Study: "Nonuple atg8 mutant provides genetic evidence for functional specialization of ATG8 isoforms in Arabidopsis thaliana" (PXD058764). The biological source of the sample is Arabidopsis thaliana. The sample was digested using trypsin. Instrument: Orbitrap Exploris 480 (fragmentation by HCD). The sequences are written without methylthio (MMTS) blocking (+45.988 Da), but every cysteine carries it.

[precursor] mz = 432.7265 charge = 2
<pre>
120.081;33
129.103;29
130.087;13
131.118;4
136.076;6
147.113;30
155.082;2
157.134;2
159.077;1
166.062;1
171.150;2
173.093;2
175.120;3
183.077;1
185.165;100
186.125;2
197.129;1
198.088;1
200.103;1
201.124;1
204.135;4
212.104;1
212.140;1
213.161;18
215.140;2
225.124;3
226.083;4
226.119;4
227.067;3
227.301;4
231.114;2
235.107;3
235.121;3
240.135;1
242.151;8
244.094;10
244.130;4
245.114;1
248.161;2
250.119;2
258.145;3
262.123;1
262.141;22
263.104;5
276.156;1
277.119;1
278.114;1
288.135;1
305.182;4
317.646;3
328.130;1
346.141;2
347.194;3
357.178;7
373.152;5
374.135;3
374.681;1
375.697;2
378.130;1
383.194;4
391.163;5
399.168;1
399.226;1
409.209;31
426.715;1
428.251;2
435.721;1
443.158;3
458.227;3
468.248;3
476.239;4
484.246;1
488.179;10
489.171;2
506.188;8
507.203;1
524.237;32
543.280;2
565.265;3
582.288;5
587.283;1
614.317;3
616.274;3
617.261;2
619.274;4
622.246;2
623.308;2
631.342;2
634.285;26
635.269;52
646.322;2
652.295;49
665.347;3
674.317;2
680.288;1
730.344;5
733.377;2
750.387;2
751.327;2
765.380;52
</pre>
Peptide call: VLQDFDK, firm
Mass error: -0.5 ppm
Explained intensity: 75%
Backbone bonds with an ion: 6 of 6
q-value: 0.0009
Neutral mass: 863.438 Da
Explained peaks: imm(F) = 120.08 | y1-18 = 129.10 | y1-17 = 130.09 | y1 = 147.11 | a2 = 185.17 | b2 = 213.16 | internal DF-28 = 235.11 | internal LQ = 242.15 | internal QD = 244.09 | y2-18 = 244.13 | y2-17 = 245.11 | y2 = 262.14 | internal DF = 263.10 | y5-18^2 = 317.65 | internal LQD = 357.18 | y6-17^2 = 374.68 | internal DFD = 378.13 | y6^2 = 383.19 | internal QDF = 391.16 | y3 = 409.21 | internal QDFD = 506.19 | y4 = 524.24 | y5-18 = 634.29 | y5-17 = 635.27 | y5 = 652.30 | y6 = 765.38